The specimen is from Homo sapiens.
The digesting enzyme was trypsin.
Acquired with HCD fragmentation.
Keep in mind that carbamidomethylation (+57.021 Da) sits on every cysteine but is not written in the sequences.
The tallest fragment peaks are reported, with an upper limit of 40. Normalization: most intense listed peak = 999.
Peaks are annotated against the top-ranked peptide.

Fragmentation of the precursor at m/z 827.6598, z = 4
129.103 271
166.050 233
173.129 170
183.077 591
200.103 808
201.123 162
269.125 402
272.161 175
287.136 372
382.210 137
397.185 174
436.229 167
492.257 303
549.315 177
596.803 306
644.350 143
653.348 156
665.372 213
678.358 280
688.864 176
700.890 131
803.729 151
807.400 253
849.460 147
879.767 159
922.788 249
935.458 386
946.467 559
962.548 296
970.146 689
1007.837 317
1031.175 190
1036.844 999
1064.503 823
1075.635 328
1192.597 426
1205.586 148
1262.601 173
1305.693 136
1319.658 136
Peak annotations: 173.13: int SL-CO, 183.08: b2-NH3, 200.10: b2, 201.12: int SL, 269.13: b3-H2O, 272.16: int SLA, 287.14: b3, 382.21: b4-H2O, 436.23: y3, 549.32: y4, 596.80: y9++, 653.35: y10++, 678.36: y5, 688.86: y11++, 803.73: y20+++, 807.40: y6, 879.77: y22+++, 922.79: y23+++, 935.46: y7, 946.47: y24+++, 970.15: y25+++, 1007.84: y26+++, 1036.84: y27+++, 1064.50: y8, 1192.60: y9, 1262.60: y21++, 1305.69: y10
Best hit: AQSLAAEIDTASRDELMEALKEQEEINFR (confidence 99%)
Modified residues: none
Molecular formula: C139H227N39O52S
Error: +1.9 ppm
Matched intensity: 78%
Cleavages seen: 17 of 28
Observed mass: 3306.610 Da
Order taken from the database: A1-Q2, T10-E18, N27-R29